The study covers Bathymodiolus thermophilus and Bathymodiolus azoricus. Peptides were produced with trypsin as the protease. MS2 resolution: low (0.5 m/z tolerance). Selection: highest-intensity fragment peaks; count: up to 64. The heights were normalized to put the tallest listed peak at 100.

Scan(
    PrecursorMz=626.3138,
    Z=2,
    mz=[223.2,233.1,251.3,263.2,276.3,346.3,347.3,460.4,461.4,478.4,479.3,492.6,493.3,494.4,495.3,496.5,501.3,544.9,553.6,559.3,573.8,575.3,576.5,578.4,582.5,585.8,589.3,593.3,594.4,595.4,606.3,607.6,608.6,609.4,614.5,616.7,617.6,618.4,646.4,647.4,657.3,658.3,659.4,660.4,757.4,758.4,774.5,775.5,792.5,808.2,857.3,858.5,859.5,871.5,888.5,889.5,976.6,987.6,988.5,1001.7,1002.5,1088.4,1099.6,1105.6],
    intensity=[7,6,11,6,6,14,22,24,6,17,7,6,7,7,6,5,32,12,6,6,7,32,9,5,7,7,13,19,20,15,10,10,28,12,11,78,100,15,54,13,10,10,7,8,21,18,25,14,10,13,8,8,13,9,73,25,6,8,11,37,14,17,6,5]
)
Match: YSLNQADLAEK
Probability correct: 99%
Other contenders: none
Modifications: none
Monoisotopic mass: 1250.6143 Da
Mass error: -1.0 ppm
Matched intensity: 60%
Bond coverage: 10 of 10
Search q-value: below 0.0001
Fragment ions: 276.3 (y2+); 347.3 (y3+); 460.4 (y4+); 575.3 (y5+); 646.4 (y6+); 774.5 (y7+); 888.5 (y8+); 1001.7 (y9+); 501.3 (y9++); 544.9 (y10++); 251.3 (b2+); 478.4 (b4+); 606.3 (b5+); 792.5 (b7+); 976.6 (b9+); 1105.6 (b10+); 757.4 (y7-NH3+); 871.5 (y8-NH3+); 233.1 (b2-H2O+); 346.3 (b3-H2O+); 589.3 (b5-NH3+); 660.4 (b6-NH3+); 223.2 (a2+); 578.4 (a5+); 617.6 (precursor-H2O++); 479.3 (b4+ 13C); 647.4 (y6+ 13C); 775.5 (y7+ 13C); 889.5 (y8+ 13C); 1002.5 (y9+ 13C)